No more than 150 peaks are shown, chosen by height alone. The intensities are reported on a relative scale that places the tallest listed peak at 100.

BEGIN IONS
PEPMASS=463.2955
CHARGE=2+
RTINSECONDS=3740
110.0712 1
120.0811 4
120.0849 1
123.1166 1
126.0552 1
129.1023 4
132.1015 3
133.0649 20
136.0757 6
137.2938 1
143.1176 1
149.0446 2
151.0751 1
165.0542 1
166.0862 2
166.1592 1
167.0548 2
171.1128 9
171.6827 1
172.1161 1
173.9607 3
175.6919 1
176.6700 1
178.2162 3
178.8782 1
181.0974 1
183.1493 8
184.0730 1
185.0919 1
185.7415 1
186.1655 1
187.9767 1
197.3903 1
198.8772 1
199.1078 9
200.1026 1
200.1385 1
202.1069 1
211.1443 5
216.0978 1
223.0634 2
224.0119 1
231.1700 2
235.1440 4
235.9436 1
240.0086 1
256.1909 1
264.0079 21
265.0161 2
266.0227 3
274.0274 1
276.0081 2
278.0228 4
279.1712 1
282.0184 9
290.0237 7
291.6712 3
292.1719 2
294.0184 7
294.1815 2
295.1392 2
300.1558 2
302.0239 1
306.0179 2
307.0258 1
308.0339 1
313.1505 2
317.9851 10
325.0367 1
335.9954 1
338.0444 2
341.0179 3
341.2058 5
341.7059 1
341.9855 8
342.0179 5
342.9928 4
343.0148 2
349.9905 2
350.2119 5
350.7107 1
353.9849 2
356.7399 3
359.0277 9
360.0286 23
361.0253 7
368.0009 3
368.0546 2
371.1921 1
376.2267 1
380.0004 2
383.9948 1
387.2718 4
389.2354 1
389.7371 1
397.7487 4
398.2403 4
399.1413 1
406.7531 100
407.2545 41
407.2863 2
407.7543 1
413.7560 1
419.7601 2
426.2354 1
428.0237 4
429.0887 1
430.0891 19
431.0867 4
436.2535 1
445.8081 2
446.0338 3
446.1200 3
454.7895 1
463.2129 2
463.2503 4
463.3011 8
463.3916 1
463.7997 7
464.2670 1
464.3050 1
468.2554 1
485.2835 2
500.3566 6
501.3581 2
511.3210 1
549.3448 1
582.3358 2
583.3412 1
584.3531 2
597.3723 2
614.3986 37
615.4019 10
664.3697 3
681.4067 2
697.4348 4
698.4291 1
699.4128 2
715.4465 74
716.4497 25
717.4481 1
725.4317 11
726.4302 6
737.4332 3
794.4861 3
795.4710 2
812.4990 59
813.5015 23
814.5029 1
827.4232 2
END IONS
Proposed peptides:
* IPTNLRVL, 99%
Elemental formula: C42H76N12O11
Precursor error: +0.9 ppm
Matched intensity: 57%
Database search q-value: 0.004
Species: Homo sapiens
Fragment ions: y(1) at 132.10; int PT-CO at 171.11; int PT-CO isotope at 172.12; int PT-H2O at 181.10; a(2) at 183.15; int PT at 199.11; b(2) at 211.14; int TN at 216.10; y(2) at 231.17; b(3)-H2O at 294.18; int PTN-H2O at 295.14; int PTN at 313.15; y(3) at 387.27; b(7)-NH3^2 at 389.24; b(7)-NH3^2 isotope at 389.74; b(7)^2 at 397.75; y(7)-NH3^2 at 398.24; y(7)^2 at 406.75; y(7)^2 isotope at 407.25; y(7)^2 2nd isotope at 407.75; b(4) at 426.24; int TNLR at 485.28; y(4) at 500.36; y(4) isotope at 501.36; int PTNLR at 582.34; int PTNLR isotope at 583.34; y(5)-NH3 at 597.37; y(5) at 614.40; y(5) isotope at 615.40; int PTNLRV at 681.41; y(6)-H2O at 697.43; y(6) at 715.45; y(6) isotope at 716.45; y(6) 2nd isotope at 717.45; b(7) at 794.49; y(7)-NH3 at 795.47; y(7) at 812.50; y(7) isotope at 813.50; y(7) 2nd isotope at 814.50

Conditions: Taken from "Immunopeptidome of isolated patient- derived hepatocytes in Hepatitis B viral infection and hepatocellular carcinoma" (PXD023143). The sample derives from Homo sapiens. Sample conditions: extract: HLA-I bound peptides (immunoprecipitation). The analysis was done without digesting the sample with a protease. These are HCD spectra acquired on Orbitrap Fusion Lumos.